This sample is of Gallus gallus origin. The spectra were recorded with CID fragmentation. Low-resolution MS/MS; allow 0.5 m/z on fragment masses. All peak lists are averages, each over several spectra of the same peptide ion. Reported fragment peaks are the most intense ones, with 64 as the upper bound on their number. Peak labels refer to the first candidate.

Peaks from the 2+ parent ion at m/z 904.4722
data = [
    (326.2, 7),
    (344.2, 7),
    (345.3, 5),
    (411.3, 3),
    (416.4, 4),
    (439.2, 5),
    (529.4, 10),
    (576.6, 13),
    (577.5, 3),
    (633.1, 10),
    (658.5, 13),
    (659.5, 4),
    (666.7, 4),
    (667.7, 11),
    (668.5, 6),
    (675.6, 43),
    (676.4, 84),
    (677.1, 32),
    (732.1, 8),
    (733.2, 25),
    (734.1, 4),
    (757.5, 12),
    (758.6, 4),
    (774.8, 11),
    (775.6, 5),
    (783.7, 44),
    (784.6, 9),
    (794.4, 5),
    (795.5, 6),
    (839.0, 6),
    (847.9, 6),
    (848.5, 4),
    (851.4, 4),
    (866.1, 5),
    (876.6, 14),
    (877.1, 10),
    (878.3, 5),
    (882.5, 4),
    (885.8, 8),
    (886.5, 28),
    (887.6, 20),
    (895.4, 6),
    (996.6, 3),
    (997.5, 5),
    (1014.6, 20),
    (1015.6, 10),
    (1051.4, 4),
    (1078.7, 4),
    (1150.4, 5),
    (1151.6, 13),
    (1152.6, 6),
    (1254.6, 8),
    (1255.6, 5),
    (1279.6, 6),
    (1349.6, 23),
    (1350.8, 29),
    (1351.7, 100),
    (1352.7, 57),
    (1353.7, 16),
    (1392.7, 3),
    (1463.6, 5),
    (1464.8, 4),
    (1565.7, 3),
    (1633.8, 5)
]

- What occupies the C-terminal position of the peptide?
  Arginine (R)

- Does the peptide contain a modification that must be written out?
  None.

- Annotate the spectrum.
  345.3 (y3+ +AVR); 416.4 (y4+ +A); 529.4 (y5+ +L); 658.5 (y6+ +E); 757.5 (y7+ +V); 886.5 (y8+ +E); 1014.6 (y9+ +Q); 1151.6 (y10+ +H); 576.6 (y10++); 1254.6 (y11+ +C); 1351.7 (y12+ +P); 676.4 (y12++); 733.2 (y13++ +L); 1565.7 (y14+ +T); 783.7 (y14++); 847.9 (y15++ +E); 344.2 (b3+ +IET); 794.4 (b7+); 1051.4 (b9+ +QE); 1279.6 (b11+ +VE); 1392.7 (b12+ +L); 1633.8 (b15+ +AAV); 996.6 (y9-H2O+); 997.5 (y9-NH3+); 839.0 (y15-H2O++); 326.2 (b3-H2O+); 439.2 (b4-H2O+); 659.5 (y6+ isotope); 758.6 (y7+ isotope); 887.6 (y8+ isotope); 1015.6 (y9+ isotope); 1152.6 (y10+ isotope); 1255.6 (y11+ isotope); 1352.7 (y12+ isotope)

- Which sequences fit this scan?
  IETLPCHQEVELAAVR
Chance of being right: 99%

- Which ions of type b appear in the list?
  b3, b7, b9, b11, b12 and b15.

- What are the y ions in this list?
  y3, y4, y5, y6, y7, y8, y9, y10, y11, y12, y13, y14 and y15.

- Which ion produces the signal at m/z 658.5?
  Peak m/z 658.5 -> y6+: the last 6 residues (ELAAVR), charge 1+.